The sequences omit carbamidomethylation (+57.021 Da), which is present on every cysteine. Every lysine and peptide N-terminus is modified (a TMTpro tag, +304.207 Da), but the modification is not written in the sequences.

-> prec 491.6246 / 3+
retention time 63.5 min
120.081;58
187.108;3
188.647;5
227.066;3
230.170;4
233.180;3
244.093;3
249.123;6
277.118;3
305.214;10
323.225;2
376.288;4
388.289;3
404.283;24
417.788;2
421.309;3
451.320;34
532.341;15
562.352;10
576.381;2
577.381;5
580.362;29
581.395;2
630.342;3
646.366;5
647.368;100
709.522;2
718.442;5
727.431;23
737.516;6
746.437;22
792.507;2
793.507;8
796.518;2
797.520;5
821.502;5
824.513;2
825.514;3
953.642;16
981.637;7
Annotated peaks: immonium F at 120.081; internal-QD at 244.093; internal-FE-CO at 249.123; internal-FE at 277.118; cleaved tag at 305.214; a1 at 376.288; b1 at 404.283; y1 at 451.320; b2 at 532.341; y2-H2O at 562.352; y2 at 580.362; b3-NH3 at 630.342; b3 at 647.368; a4 at 718.442; y3 at 727.431; b4 at 746.437
Peptide matches:
1) VQDVFEK, 99%
Mods: only the fixed ones; Chemical formula: C55[13C]14H111N11[15N]4O19; Intensity explained: 78%; Bond coverage: 6 of 6; From protein: Voltage-dependent calcium channel subunit alpha-2/delta-2 (Cacna2d2, Q8CFG6); Position in protein: 410-416; Taxon: Rattus norvegicus; Precursor neutral mass: 1471.852 Da

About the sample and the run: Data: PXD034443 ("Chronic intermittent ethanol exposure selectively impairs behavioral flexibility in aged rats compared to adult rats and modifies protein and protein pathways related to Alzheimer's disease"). Sample species: Rattus norvegicus. Digestion: trypsin. Which instrument? Q Exactive HF.